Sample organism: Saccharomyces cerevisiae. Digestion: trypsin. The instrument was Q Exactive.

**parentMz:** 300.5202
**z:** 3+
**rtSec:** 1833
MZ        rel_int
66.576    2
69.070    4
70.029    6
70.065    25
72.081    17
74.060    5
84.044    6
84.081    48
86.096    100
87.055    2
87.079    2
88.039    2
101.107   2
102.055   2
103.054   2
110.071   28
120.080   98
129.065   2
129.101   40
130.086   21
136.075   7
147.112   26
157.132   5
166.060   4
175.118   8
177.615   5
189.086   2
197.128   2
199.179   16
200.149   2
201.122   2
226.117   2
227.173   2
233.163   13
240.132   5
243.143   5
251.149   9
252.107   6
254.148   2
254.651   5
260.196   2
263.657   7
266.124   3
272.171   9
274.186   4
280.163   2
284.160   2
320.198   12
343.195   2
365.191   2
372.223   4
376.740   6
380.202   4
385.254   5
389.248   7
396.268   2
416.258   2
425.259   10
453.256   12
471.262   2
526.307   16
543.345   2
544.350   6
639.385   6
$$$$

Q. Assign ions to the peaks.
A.
147.112 y1 +K
74.060 y1 2+
389.248 y3 +NK
526.307 y4 +H
263.657 y4 2+
639.385 y5 +L
320.198 y5 2+
376.740 y6 2+ +I
129.101 y1-H2O
130.086 y1-NH3
372.223 y3-NH3
233.163 a2
199.179 int IL-CO
227.173 int IL
243.143 int NK
251.149 int LH
252.107 int HN
365.191 int LHN
380.202 int HNK
84.081 imm K-NH3
86.096 imm L/I
87.055 imm N
101.107 imm K
110.071 imm H
120.080 imm F

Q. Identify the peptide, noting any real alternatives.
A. FILHNKK
Confidence in the match: high, 99%

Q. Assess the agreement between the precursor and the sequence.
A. Theory gives m/z 300.5202; the error is then -0.1 ppm.

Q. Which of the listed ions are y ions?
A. y1, y3, y4, y5 and y6.